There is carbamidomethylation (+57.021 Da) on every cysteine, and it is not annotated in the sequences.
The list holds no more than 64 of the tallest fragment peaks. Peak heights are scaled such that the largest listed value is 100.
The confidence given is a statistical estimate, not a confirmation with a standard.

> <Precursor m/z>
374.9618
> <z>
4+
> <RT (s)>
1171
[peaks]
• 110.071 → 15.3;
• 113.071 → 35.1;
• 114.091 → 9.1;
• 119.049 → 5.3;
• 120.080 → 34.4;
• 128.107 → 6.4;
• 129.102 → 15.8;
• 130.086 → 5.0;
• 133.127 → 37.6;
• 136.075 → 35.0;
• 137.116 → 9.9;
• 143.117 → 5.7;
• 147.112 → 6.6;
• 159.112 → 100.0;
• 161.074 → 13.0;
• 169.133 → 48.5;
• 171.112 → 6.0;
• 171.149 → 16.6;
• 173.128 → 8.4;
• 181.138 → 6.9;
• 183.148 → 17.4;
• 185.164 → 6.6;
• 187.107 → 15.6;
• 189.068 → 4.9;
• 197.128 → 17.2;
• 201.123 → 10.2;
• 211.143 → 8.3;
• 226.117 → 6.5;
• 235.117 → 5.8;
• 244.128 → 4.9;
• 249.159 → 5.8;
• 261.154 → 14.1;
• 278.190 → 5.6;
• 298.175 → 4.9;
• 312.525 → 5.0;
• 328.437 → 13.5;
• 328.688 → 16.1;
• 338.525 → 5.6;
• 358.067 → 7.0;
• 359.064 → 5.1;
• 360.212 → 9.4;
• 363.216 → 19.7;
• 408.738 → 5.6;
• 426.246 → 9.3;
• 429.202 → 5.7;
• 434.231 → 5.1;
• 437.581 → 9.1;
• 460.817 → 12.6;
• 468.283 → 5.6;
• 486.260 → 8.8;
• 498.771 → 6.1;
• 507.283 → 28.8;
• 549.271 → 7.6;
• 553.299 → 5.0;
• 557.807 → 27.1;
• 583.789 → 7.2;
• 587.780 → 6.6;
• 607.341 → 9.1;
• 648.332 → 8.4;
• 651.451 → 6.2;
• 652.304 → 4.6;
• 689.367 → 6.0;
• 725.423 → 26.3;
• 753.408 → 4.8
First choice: SVPVTPARPPPHNK 0.99
Modifications: none
Molecular formula: C67H109N21O18
Monoisotopic mass: 1495.8259 Da
Precursor mass error: -5.2 ppm
Intensity explained: 37%
Cleavages seen: 7 of 13
Neutral mass: 1495.818 Da
Stretches of unproven order: S1-V2, P6-R8, P9-H12
Peak annotations: [(110.071, "imm(H)"), (129.102, "y1-H2O"), (130.086, "y1-NH3"), (147.112, "y1"), (159.112, "a2"), (187.107, "b2"), (244.128, "y2-NH3"), (261.154, "y2"), (298.175, "int(PVT)"), (328.437, "y12++++"), (328.688, "y12++++ M+1"), (338.525, "y9+++"), (426.246, "int(TPAR)"), (437.581, "y12+++"), (498.771, "y9-NH3++"), (507.283, "y9++"), (557.807, "y10++"), (607.341, "y11++"), (689.367, "y6")]

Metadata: Biological source: Homo sapiens. Sample details: extract: whole proteome; method: triplex SILAC (light/medium/heavy), basic reversed-phase fractionation, Q Exactive; silac mix: light lenalidomide 1 uM, medium lenalidomide 10 uM, heavy DMSO; fraction: 20. The digesting enzyme was trypsin. Acquired with HCD fragmentation.